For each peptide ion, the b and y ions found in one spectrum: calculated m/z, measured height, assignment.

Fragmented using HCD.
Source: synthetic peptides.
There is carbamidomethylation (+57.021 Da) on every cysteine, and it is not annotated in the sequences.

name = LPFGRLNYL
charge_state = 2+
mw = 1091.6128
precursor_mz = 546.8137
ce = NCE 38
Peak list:
132.102; 7 y1
211.144; 6 b2
286.171; 1 b5²⁺
295.165; 5 y2
490.272; 11 y8²⁺
571.335; 3 b5
678.393; 2 y5
735.415; 44 y6
798.462; 5 b7
882.483; 100 y7
961.525; 1 b8
979.536; 34 y8
END

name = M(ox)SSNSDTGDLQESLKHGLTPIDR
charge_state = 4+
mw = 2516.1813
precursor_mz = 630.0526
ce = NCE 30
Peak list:
175.119; 42 y1
235.075; 37 b2
250.645; 16 y4²⁺
322.107; 6 b3
436.150; 10 b4
454.751; 15 y8²⁺
500.283; 69 y4
518.799; 13 y9²⁺
523.182; 6 b5
536.302; 15 y14³⁺
593.651; 16 y16³⁺
601.330; 30 y5
618.857; 36 y11²⁺
627.334; 22 y17³⁺
638.209; 22 b6
665.676; 15 y18³⁺
683.378; 100 y12²⁺
694.687; 11 y19³⁺
714.414; 21 y6
732.701; 8 y20³⁺
747.407; 73 y13²⁺
761.712; 14 y21³⁺
771.436; 43 y7
790.723; 21 y22³⁺
803.949; 39 y14²⁺
861.463; 11 y15²⁺
889.973; 48 y16²⁺
908.495; 38 y8
911.305; 35 b9
940.497; 31 y17²⁺
998.011; 18 y18²⁺
1041.527; 20 y19²⁺
1098.548; 31 y20²⁺
END

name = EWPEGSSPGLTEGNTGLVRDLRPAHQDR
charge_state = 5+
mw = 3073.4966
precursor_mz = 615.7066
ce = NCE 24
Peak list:
175.119; 11 y1
316.129; 28 b2
331.518; 12 y8³⁺
496.773; 38 y8²⁺
583.315; 13 y15³⁺
602.322; 71 y16³⁺
645.337; 73 y17³⁺
679.019; 100 y18³⁺
716.714; 9 y19³⁺
735.721; 15 y20³⁺
768.072; 25 y21³⁺
845.100; 10 y24³⁺
END

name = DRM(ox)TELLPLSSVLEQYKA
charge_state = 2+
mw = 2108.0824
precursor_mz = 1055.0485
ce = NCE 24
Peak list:
218.150; 31 y2
381.213; 21 y3
509.272; 24 y4
638.314; 10 y5
649.261; 15 b5
751.398; 12 y6
762.345; 14 b6
800.916; 20 b14²⁺
875.429; 98 b7
937.499; 14 y8
946.477; 40 b16²⁺
997.535; 100 y17²⁺
1010.525; 40 b17²⁺
1024.531; 12 y9
1085.566; 11 b9
1172.598; 8 b10
1234.668; 46 y11
END

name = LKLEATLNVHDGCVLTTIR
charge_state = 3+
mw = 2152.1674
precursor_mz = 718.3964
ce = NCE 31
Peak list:
175.119; 26 y1
242.186; 58 b2
355.270; 19 b3
389.251; 13 y3
484.313; 4 b4
490.298; 18 y4
586.298; 35 y10²⁺
603.382; 19 y5
617.843; 4 b11²⁺
635.832; 10 y11²⁺
692.854; 14 y12²⁺
702.451; 10 y6
749.396; 18 y13²⁺
799.920; 30 y14²⁺
835.438; 40 y15²⁺
862.482; 5 y7
899.959; 49 y16²⁺
919.503; 48 y8
956.501; 100 y17²⁺
982.593; 4 b9
1034.530; 57 y9
1171.589; 56 y10
1270.657; 11 y11
1384.700; 13 y12
END

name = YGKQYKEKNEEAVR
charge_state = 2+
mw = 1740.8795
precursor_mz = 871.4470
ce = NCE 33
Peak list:
175.119; 31 y1
345.224; 26 y3
349.187; 26 b3
474.267; 14 y4
477.246; 77 b4
603.310; 12 y5
633.328; 12 y10²⁺
640.309; 25 b5
697.357; 30 y11²⁺
717.353; 34 y6
761.405; 40 y12²⁺
768.404; 14 b6
789.915; 40 y13²⁺
845.448; 63 y7
897.446; 10 b7
974.490; 92 y8
1102.585; 90 y9
1265.648; 100 y10
1393.707; 26 y11
END

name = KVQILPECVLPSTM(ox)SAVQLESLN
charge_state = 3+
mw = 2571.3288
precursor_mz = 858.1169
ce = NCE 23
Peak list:
133.061; 100 y1
246.145; 42 y2
333.177; 27 y3
356.229; 4 b3
462.219; 12 y4
469.313; 22 b4
484.765; 20 b8²⁺
534.299; 79 b9²⁺
575.304; 12 y5
582.397; 71 b5
590.842; 73 b10²⁺
639.368; 5 b11²⁺
703.362; 12 y6
802.430; 13 y7
885.960; 14 b16²⁺
935.494; 22 b17²⁺
968.523; 30 b8
999.524; 27 b18²⁺
1056.066; 19 b19²⁺
1067.592; 70 b9
1120.587; 12 b20²⁺
1164.103; 17 b21²⁺
1180.676; 85 b10
1220.645; 17 b22²⁺
1392.667; 21 y13
END

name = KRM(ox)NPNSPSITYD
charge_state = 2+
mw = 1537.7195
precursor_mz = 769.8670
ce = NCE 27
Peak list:
297.108; 38 y2
398.156; 32 y3
514.751; 25 b9²⁺
546.282; 26 b4
571.293; 62 b10²⁺
621.817; 100 b11²⁺
695.325; 62 y6
703.348; 75 b12²⁺
705.820; 12 y12²⁺
757.377; 18 b6
844.409; 31 b7
993.452; 10 y9
1141.578; 36 b10
1242.626; 8 b11
END

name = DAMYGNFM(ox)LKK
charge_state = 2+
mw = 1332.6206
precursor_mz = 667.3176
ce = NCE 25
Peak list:
147.113; 17 y1
187.071; 40 b2
275.208; 12 y2
318.112; 80 b3
388.292; 7 y3
398.723; 1 y6²⁺
427.234; 3 y7²⁺
481.175; 9 b4
508.765; 60 y8²⁺
535.327; 6 y4
538.197; 4 b5
574.286; 91 y9²⁺
609.804; 38 y10²⁺
652.240; 2 b6
682.396; 10 y5
796.439; 13 y6
799.308; 3 b7
853.460; 100 y7
946.343; 3 b8
1016.523; 82 y8
1059.427; 3 b9
1147.564; 16 y9
1187.522; 2 b10
END